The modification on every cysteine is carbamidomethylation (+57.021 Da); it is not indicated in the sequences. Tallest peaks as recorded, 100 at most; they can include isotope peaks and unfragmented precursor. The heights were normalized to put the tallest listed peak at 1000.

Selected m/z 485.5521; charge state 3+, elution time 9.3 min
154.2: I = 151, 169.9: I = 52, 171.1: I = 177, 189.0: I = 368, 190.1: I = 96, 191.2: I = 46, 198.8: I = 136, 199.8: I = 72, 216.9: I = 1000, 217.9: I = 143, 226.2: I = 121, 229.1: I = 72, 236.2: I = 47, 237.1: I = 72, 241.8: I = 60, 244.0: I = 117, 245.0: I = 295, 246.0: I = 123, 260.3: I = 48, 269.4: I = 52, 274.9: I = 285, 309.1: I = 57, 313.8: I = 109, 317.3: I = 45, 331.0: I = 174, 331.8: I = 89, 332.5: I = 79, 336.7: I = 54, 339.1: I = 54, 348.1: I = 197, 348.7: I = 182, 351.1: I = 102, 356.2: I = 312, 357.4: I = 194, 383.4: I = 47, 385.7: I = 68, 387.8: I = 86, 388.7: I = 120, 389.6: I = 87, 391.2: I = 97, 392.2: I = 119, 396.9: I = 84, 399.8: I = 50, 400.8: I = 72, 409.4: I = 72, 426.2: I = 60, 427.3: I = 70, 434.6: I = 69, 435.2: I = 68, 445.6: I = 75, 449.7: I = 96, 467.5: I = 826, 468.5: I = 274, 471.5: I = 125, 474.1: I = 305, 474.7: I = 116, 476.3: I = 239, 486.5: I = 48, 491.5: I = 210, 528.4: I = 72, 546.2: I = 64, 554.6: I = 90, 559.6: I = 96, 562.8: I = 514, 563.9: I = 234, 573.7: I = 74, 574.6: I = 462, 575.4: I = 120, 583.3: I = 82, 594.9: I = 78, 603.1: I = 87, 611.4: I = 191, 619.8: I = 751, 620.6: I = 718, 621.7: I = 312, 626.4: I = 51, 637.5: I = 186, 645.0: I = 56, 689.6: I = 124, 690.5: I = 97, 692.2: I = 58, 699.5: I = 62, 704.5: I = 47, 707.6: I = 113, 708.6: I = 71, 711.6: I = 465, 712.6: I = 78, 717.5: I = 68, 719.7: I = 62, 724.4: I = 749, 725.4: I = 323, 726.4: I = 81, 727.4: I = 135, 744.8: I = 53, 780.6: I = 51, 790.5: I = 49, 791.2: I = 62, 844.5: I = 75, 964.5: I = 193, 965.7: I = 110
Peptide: SENCPGVHGEAAAR (very high, 99%)
Molecular formula: C57H91N21O22S | Matched intensity: 19% | Bond coverage: 7 of 13 | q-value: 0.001 | Source protein: Secreted protein (SLIV_35580, A0ABN4E4M7) | Organism: Streptomyces lividans
Ions assigned: y_12²⁺ (619.8), y_11²⁺ (562.8), y_7 (711.6), y_6 (574.6), y_7²⁺ (356.2), y_10 (964.5), y_6+i (575.4), y_10+i (965.7), y_7+i (712.6), y_9²⁺ (434.6), y_3 (317.3)

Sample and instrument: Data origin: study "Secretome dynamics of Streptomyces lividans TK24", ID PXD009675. The sample was sourced from Streptomyces lividans TK24. The sample: strain: TK24; material: culture supernatant (secretome); medium: minimal medium; time: late-log exponential phase; method: in-solution digestion. enzyme=trypsin. Dissociation method: CID. Expect fragment mass errors of up to 0.5 m/z.